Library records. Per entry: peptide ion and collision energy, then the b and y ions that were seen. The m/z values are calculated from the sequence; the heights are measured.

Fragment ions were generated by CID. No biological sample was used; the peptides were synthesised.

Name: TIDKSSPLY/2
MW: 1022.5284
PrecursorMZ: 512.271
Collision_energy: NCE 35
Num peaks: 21
182.081 202 y1
215.139 235 b2
273.150 1 b5++
295.165 19 y2
330.166 21 b3
347.692 8 y6++
365.193 73 b7++
392.218 124 y3
405.206 3 y7++
421.735 99 b8++
458.261 21 b4
461.748 16 y8++
479.250 28 y4
545.293 23 b5
566.282 15 y5
632.325 109 b6
694.377 31 y6
729.378 30 b7
809.404 999 y7
842.462 607 b8
922.488 7 y8

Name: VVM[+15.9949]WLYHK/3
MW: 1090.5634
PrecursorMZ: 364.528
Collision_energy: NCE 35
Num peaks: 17
147.113 11 y1
199.144 75 b2
224.121 9 y3++
280.663 8 y4++
284.172 12 y2
346.180 20 b3
373.703 18 y5++
447.221 999 y6++
447.235 999 y3
473.236 7 b7++
496.755 915 y7++
532.259 12 b4
560.319 20 y4
645.343 6 b5
746.398 20 y5
808.406 1 b6
893.434 1 y6

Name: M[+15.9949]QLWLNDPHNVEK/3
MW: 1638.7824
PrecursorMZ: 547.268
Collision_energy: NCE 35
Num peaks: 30
245.137 3 y4++
276.101 143 b2
276.155 143 y2
313.666 42 y5++
362.193 999 y6++
375.224 10 y3
389.185 199 b3
419.706 30 y7++
476.728 100 y8++
489.267 56 y4
533.270 195 y9++
575.265 71 b4
576.269 18 b9++
626.309 626 y10++
626.326 626 y5
633.290 4 b10++
682.824 657 b11++
682.852 657 y11++
688.349 56 b5
723.378 107 y6
747.346 91 b12++
802.392 12 b6
838.405 18 y7
917.419 221 b7
952.448 43 y8
1014.471 1 b8
1065.532 20 y9
1251.612 1 y10
1364.642 3 b11
1364.696 3 y11